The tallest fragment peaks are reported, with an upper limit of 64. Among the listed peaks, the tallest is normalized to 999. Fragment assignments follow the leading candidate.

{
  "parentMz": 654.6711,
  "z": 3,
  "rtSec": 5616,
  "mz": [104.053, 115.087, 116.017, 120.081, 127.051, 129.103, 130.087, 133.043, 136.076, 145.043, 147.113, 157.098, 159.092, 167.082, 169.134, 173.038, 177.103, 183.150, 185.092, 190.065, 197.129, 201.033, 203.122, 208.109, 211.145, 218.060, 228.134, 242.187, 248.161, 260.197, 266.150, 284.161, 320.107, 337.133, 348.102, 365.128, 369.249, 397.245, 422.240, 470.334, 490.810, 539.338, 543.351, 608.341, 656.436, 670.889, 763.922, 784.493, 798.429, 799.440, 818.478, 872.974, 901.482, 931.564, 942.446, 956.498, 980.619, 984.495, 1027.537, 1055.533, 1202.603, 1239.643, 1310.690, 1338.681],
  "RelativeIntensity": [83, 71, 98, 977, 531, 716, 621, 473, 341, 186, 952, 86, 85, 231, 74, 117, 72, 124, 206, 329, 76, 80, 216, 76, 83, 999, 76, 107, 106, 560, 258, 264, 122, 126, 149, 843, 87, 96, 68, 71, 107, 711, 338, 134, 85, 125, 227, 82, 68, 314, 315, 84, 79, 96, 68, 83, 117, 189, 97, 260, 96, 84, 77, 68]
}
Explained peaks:
  218.060 b2
  120.081 imm(F)
  147.113 y1
  365.128 b3
  129.103 y1-H2O
  130.087 y1-NH3
  260.197 y2
  133.043 a1
  543.351 y5
  190.065 a2
  799.440 y15++
  284.161 int. PSV
  266.150 int. PSV-H2O
  167.082 int. PS-H2O
  763.922 y14++
  185.092 int. PS
  337.133 a3
  670.889 y12++
  183.150 int. IP-CO
  242.187 y2-H2O
  397.245 int. IPSV
  157.098 int. PS-CO
  656.436 y6
  872.974 y16++
  211.145 int. IP
  901.482 y17++
Best candidate: C(cam)GFAGETGPRC(cam)IIPSVIK
Probability correct: 99%
Could also be: none in contention
Mods: carbamidomethylation on C1 and carbamidomethylation on C11 | Formula: C85H140N24O25S2 | Calculated monoisotopic mass: 1960.9863 Da | Bond coverage: 9 of 17 | Stretches of unproven order: G5-E6, T7-I12, P14-V16

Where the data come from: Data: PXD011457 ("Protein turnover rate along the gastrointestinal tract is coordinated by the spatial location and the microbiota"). The sample was prepared from Mus musculus. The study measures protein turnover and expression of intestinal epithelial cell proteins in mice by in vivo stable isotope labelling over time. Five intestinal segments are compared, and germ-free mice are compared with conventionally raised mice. The sample: fraction: SAX fraction pH 11. The sample was digested using trypsin. Which fragmentation method? HCD.